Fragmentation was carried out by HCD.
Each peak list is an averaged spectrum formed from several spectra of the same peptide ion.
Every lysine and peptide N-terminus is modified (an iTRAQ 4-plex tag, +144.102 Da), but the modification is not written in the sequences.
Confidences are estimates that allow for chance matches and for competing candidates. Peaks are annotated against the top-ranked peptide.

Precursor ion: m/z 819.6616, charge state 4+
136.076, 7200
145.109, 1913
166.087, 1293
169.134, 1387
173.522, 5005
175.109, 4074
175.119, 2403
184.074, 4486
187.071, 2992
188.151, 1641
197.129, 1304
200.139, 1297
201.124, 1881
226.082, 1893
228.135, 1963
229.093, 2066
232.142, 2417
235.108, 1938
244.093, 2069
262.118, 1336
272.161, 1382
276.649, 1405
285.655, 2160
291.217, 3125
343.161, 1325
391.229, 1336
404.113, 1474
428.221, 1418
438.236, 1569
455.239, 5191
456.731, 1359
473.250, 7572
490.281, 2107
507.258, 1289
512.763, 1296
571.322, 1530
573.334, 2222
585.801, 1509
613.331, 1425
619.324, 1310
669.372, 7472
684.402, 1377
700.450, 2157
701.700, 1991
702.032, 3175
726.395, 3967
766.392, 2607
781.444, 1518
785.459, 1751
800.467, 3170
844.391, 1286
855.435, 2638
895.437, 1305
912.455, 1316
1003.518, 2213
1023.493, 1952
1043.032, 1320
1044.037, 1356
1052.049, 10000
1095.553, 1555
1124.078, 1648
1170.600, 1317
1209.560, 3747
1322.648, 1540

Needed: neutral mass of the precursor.
Take the m/z, subtract 1.00728, multiply what remains by 4, and you get 3274.617 Da.

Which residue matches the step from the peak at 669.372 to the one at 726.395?
The two peaks differ by 57.023; this matches glycine (G), residue mass 57.021.

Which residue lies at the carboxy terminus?
Arginine, i.e. R.

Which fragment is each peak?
{"175.119": "y1", "490.281": "y4", "619.324": "y5", "766.392": "y6", "895.437": "y7", "1023.493": "y8", "1209.560": "y10", "1322.648": "y11", "232.142": "b1", "473.250": "b4", "669.372": "b6", "726.395": "b7", "855.435": "b8", "912.455": "b9", "455.239": "b4-H2O", "226.082": "internal GEG-H2O", "244.093": "internal GEG", "343.161": "internal VGEG", "428.221": "internal QIGE", "438.236": "internal PGSPV", "145.109": "tag ion"}

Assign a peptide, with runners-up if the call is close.
SPGSPVGEGTGSPPKW(ox)QIGEQEFEALMR
Match confidence: secure
Lower-ranked matches: none